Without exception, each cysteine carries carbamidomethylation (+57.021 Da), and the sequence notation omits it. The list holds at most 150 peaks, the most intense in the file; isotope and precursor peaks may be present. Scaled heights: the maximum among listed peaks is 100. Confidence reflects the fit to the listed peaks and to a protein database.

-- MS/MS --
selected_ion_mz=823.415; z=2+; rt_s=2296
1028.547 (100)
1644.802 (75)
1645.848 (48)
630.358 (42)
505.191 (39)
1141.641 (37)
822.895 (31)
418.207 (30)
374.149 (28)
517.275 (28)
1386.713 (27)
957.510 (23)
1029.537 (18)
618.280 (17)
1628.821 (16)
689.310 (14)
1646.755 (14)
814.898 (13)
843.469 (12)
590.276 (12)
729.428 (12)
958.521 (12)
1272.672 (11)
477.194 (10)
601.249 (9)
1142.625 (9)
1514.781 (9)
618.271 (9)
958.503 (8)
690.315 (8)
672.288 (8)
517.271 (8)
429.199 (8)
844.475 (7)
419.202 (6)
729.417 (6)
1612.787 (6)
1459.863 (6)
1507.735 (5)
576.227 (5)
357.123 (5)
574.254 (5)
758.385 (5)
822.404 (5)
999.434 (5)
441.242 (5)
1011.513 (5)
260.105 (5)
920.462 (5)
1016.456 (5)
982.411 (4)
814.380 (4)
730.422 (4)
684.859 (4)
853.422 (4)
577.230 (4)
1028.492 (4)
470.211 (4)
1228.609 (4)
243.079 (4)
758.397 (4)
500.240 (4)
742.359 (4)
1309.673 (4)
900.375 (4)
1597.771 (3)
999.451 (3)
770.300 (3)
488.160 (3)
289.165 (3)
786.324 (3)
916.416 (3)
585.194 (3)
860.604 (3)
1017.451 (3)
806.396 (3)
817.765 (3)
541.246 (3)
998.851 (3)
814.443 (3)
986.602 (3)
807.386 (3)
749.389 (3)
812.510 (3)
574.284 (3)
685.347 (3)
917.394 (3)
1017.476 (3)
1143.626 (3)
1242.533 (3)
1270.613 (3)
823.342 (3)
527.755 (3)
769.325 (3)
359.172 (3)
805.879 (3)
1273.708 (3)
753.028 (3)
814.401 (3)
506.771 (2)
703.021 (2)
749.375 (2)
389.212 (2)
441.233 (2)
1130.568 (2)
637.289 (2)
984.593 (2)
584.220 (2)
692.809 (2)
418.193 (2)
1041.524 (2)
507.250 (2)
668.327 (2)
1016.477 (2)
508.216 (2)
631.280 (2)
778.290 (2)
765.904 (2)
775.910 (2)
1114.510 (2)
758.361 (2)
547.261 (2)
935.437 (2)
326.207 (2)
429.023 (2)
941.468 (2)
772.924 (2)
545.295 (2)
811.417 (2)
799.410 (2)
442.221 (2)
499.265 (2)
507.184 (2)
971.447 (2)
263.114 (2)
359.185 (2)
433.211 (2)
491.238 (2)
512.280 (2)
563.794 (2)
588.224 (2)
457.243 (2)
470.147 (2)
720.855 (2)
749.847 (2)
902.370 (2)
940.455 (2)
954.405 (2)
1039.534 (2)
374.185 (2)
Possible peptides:
- MQNMIANNVIVENR 99%
Modifications: none; Molecular formula: C67H116N22O22S2; Explained intensity: 50%; Backbone bonds with an ion: 12 of 13; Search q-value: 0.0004; Residues the ladder does not order: N13-R14
Interpreted peaks: y9 (1028.547), y5 (630.358), b4 (505.191), y10 (1141.641), y3 (418.207), b3 (374.149), y12 (1386.713), y8 (957.510), b6 (689.310), precursor-NH3²⁺ (814.898), y7 (843.469), a5 (590.276), y6 (729.428), y8+i (958.521), y11 (1272.672), a4 (477.194), b5-NH3 (601.249), y13 (1514.781), b5 (618.271), b6+i (690.315), b6-NH3 (672.288), y4 (517.271), y7+i (844.475), b3-NH3 (357.123), b9-NH3 (999.434), int. NNVI (441.242), y9-NH3 (1011.513), b2 (260.105), b9 (1016.456), y12-H2O²⁺ (684.859), b11 (1228.609), b2-NH3 (243.079), y4-NH3 (500.240), b8-NH3 (900.375), b4-NH3 (488.160), y2 (289.165), b7-NH3 (786.324), b9+i (1017.451), y12-NH3²⁺ (685.347), b8 (917.394), int. NMI (359.172), precursor-H2O²⁺ (814.401), y13-NH3²⁺ (749.375), y4-H2O (499.265)

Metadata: Source organism: Chryseobacterium nematophagum. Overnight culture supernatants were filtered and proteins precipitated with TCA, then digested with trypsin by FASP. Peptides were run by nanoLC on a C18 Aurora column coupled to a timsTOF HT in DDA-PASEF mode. The sample: material: culture supernatant (secreted proteins); genotype: wild type; time: overnight culture; extract: TCA precipitation. The protease used was trypsin. The measurements were made on timsTOF HT.